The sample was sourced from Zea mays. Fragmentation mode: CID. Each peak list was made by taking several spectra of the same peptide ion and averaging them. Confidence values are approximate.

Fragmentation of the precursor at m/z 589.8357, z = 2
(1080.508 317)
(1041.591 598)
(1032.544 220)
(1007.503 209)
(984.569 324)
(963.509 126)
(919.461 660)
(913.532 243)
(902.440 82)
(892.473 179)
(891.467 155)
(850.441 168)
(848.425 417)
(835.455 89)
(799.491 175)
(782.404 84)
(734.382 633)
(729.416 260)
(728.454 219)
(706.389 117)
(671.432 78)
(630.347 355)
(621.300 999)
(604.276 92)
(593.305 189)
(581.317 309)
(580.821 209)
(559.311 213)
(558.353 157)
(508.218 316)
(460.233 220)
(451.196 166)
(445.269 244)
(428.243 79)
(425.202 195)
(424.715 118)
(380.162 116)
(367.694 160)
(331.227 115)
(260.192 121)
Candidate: HGANAGLINALK
Match probability: 0.99
Competing matches: none
Mods: none
Theoretical neutral mass: 1177.6568 Da
Bonds covered: 11 of 11
Assignments:
621.300 → b7+
919.461 → b10+
734.382 → b8+
1041.591 → y11+
848.425 → b9+
984.569 → y10+
508.218 → b6+
581.317 → parent-NH3++
445.269 → y4+
913.532 → y9+
460.233 → b10++
1032.544 → b11+
728.454 → y7+
580.821 → parent-H2O++
593.305 → a7+
799.491 → y8+
451.196 → b5+
367.694 → b8++
558.353 → y5+
891.467 → a10+
260.192 → y2+
424.715 → b9++
706.389 → a8+
380.162 → b4+
331.227 → y3+
604.276 → b7-NH3+
902.440 → b10-NH3+
428.243 → y4-NH3+
671.432 → y6+